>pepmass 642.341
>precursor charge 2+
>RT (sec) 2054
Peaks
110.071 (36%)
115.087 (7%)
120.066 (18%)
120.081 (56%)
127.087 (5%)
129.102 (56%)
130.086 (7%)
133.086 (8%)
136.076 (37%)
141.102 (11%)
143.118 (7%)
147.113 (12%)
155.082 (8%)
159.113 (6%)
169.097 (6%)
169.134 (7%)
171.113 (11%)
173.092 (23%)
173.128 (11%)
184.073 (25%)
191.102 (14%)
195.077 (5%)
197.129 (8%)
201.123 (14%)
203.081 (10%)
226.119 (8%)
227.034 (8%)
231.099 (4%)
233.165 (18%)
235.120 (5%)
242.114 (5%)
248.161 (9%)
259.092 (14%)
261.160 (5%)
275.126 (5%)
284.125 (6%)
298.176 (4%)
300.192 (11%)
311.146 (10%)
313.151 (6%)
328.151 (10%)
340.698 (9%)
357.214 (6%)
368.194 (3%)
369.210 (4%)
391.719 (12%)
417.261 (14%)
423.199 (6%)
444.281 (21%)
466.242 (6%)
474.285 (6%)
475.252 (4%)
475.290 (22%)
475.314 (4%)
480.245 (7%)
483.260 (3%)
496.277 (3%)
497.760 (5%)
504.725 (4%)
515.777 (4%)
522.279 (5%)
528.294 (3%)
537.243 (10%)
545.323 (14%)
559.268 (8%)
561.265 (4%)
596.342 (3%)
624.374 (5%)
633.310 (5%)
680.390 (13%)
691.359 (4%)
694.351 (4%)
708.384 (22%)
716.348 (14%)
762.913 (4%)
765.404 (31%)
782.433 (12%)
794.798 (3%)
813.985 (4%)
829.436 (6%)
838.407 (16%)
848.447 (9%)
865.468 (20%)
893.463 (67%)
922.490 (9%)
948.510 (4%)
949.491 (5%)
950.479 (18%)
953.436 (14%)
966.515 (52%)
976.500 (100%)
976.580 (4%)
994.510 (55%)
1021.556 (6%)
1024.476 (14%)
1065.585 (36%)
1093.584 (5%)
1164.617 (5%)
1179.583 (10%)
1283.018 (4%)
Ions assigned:
120.066 y1
120.081 imm. F
136.076 imm. Y
173.092 y2-H2O
191.102 y2
233.165 a2
261.160 b2
417.261 b3
497.760 b8++
528.294 b4-NH3
545.323 b4
559.268 y6-NH3
680.390 a5
691.359 b5-NH3
708.384 b5
765.404 b6
865.468 a7
893.463 b7
966.515 a8
976.500 b8-H2O
994.510 b8
1065.585 a9
1093.584 b9
1164.617 b10
Candidates:
  FLRQYGQTVAT (99%)
Mods: none; Explained intensity: 48%; Bonds covered: 9 of 10; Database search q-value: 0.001; Taxon: Homo sapiens; Order not shown by the fragments: F1-L2

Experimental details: Organism: Homo sapiens. Sample details: material: lung tumor tissue; clinical group: non-small cell lung carcinoma; extract: MHC class I immunoprecipitation (W6/32), eluted peptides. Enzyme: none (no digestion step). Mass spectrometer: orbitrap.